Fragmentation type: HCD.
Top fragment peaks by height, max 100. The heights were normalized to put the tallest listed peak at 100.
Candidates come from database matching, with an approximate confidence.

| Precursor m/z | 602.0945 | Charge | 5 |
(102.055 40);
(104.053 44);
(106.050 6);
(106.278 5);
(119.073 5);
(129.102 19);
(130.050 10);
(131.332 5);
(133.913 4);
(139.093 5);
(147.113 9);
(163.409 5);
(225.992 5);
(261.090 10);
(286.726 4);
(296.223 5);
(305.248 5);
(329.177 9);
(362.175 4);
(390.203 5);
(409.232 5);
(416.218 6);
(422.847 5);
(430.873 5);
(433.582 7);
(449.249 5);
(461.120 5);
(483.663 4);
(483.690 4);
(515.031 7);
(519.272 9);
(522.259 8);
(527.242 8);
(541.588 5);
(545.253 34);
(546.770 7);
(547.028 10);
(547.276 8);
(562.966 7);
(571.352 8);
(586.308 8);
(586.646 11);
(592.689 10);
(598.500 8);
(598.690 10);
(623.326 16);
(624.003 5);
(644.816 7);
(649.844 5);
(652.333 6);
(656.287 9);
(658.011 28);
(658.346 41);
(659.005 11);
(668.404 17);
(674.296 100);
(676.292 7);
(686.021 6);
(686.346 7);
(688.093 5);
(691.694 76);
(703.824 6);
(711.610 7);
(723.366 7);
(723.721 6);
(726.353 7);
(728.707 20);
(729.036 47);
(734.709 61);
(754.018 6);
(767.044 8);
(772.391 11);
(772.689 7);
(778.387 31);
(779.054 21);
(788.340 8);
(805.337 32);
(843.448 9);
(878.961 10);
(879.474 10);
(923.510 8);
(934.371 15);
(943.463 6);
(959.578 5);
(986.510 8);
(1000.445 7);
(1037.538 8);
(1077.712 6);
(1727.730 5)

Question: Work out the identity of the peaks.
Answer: [(147.11, "y1+"), (571.35, "y5+"), (668.40, "y6+"), (433.58, "y11+++"), (843.45, "y15++"), (878.96, "y16++"), (586.31, "y16+++"), (986.51, "y18++"), (658.01, "y18+++"), (691.69, "y19+++"), (734.71, "y20+++"), (778.39, "y21+++"), (329.18, "b3+"), (416.22, "b4+"), (545.25, "b5+"), (674.30, "b6+"), (805.34, "b7+"), (934.37, "b8+"), (129.10, "y1-H2O+"), (527.24, "b5-H2O+"), (656.29, "b6-H2O+"), (788.34, "b15-H2O++"), (598.50, "precursor-H2O^5"), (598.69, "precursor-NH3^5"), (261.09, "internal EM"), (102.06, "imm(E)"), (104.05, "imm(M)"), (586.65, "y16+++ 13C"), (658.35, "y18+++ 13C")]

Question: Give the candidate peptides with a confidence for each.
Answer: KAESEEMETSQAGSKDKKMDQPPQAKK
Reliability: 99%

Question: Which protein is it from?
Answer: Heat shock 70 kDa protein 4 (HSPA4, P34932), residues 543 to 569.